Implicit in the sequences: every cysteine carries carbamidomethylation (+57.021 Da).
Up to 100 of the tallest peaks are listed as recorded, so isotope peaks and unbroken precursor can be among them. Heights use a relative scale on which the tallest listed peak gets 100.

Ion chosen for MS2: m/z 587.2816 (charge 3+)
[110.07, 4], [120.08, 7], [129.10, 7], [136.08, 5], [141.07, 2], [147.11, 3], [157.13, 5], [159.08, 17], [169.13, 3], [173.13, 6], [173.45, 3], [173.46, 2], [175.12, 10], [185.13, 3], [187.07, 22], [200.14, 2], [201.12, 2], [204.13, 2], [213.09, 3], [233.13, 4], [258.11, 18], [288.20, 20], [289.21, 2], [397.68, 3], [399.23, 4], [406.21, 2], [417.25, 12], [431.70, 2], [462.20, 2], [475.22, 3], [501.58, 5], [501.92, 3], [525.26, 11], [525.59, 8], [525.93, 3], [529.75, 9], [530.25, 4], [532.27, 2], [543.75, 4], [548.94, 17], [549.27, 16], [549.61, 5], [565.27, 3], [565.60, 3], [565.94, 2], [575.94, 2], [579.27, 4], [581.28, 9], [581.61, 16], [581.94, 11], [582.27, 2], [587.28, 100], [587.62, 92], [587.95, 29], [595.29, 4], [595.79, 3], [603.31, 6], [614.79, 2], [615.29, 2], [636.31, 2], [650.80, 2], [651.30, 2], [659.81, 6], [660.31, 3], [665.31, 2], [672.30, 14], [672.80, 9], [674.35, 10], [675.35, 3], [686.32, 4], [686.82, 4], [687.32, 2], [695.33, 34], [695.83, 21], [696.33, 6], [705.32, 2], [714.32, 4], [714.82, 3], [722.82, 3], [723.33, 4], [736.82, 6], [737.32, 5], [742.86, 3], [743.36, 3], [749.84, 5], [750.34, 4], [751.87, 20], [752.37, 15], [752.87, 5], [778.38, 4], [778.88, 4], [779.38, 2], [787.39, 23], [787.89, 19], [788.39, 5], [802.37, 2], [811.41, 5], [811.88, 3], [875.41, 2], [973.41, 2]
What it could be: not identified

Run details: Species in the dataset: Sulfurospirillum multivorans and Sulfurospirillum cavolei NBRC 109482. Recorded for this sample: material: cells; extract: crude extract, short SDS gel cleanup. The proteins had been digested by trypsin. Measured on Orbitrap Fusion (HCD).